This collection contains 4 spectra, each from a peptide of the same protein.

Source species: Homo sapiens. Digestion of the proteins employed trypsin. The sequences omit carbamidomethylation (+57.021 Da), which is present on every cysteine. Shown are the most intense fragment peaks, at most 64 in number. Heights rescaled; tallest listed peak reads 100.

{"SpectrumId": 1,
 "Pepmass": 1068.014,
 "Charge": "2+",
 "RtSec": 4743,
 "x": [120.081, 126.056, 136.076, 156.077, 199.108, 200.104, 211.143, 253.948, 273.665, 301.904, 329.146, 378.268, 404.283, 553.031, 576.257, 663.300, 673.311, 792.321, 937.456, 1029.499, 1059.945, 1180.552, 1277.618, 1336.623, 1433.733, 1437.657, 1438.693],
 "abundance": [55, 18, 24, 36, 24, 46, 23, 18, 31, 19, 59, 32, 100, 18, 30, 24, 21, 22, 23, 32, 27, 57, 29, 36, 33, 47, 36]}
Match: AQELQQTGVLGAFESSFWH, high, 99%
Peak assignments: imm. F (120.081), y1 (156.077), b2 (200.104), b3 (329.146), y4 (576.257), y5 (663.300), y6 (792.321), b9-H2O (937.456), y10 (1180.552), y12 (1336.623), y13 (1437.657)

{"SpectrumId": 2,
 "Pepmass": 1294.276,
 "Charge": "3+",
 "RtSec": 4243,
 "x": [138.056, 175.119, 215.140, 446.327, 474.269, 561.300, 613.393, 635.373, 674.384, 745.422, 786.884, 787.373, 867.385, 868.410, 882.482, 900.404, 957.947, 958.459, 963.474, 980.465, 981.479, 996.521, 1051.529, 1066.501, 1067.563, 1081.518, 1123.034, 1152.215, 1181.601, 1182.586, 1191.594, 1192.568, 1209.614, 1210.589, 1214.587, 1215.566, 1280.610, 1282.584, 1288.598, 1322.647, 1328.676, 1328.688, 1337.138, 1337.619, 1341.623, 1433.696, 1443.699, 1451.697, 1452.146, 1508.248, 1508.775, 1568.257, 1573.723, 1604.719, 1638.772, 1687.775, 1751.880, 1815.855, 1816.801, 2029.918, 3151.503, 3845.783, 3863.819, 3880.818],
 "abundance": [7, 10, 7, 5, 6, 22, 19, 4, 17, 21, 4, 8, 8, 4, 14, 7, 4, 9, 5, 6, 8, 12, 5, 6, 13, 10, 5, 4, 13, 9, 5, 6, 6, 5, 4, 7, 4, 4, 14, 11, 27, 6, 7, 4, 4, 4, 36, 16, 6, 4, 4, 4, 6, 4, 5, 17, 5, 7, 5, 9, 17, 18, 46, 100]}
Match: EIGEATEHLTQLEADLTDVQDEN[Deamidated]FNANHALSGLER, fairly high, 95%
Peak assignments: y1 (175.119), a2 (215.140), y4 (474.269), y5 (561.300), y6 (674.384), y7 (745.422), y14^2 (786.884), b8 (867.385), y8 (882.482), y17^2 (957.947), b9 (980.465), y9 (996.521), y10 (1067.563), b10 (1081.518), y11 (1181.601), y22^2 (1215.566), prec-NH3^3 (1288.598), b12 (1322.647), y12 (1328.676), b24-H2O^2 (1341.623), b13-H2O (1433.696), y13 (1443.699), b13 (1451.697), y15 (1687.775), y18 (2029.918), y28 (3151.503), prec (3880.818)

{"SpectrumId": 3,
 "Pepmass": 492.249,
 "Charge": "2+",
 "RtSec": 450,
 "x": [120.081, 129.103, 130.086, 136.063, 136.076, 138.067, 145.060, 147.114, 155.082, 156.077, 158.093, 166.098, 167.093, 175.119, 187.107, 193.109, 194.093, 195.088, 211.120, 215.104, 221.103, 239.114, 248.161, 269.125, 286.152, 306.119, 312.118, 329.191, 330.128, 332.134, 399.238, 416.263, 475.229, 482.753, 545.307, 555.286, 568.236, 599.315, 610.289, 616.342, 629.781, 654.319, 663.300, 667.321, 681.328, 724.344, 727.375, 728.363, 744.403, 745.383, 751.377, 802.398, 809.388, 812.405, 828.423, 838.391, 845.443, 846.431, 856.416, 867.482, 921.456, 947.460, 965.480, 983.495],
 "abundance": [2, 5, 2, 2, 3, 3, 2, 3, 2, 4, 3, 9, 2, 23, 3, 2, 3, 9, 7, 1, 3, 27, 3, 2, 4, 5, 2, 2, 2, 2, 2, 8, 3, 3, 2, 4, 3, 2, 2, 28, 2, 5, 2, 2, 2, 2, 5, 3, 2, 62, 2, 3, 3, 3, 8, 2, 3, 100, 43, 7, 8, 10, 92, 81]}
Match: HTQ[Deamidated]AELQR, high, 99%
Peak assignments: y1-NH3 (158.093), y1 (175.119), a2 (211.120), b2-H2O (221.103), b2 (239.114), y2-NH3 (286.152), Q[Deamidated]AE-H2O internal (312.118), Q[Deamidated]AE internal (330.128), y3-NH3 (399.238), y3 (416.263), y4 (545.307), b5 (568.236), y5-NH3 (599.315), y5 (616.342), b6-H2O (663.300), b6 (681.328), y6-H2O (727.375), y6-NH3 (728.363), y6 (745.383), b7 (809.388), y7-H2O (828.423), y7 (846.431), prec (983.495)

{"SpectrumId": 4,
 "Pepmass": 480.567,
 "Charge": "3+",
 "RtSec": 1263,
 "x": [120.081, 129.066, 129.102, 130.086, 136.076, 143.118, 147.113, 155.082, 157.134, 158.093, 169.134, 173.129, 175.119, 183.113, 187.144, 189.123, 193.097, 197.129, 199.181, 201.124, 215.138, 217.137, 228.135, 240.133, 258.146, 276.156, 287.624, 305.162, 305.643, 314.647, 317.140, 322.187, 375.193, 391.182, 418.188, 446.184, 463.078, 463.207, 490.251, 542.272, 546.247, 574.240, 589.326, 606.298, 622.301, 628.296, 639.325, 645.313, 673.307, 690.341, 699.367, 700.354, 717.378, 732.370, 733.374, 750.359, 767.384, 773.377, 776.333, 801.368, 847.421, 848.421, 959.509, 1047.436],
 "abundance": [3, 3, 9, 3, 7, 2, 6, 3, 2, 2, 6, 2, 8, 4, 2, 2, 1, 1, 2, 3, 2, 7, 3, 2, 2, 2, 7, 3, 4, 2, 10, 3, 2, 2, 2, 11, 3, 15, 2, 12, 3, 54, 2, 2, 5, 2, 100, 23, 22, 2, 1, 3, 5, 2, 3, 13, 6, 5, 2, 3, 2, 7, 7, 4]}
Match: RCEQVQPGYFR, high, 99%
Peak assignments: imm. F (120.081), imm. Y (136.076), PG internal (155.082), y1-NH3 (158.093), y1 (175.119), QV internal (228.135), b4^2 (287.624), y2-NH3 (305.162), b2 (317.140), y2 (322.187), a3 (418.188), b3 (446.184), y4 (542.272), a4 (546.247), b4 (574.240), y5-NH3 (622.301), y5 (639.325), a5 (645.313), b5 (673.307), y6-NH3 (750.359), y6 (767.384), a6 (773.377), b6 (801.368)

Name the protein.
Laminin subunit beta-2 (LAMB2, P55268).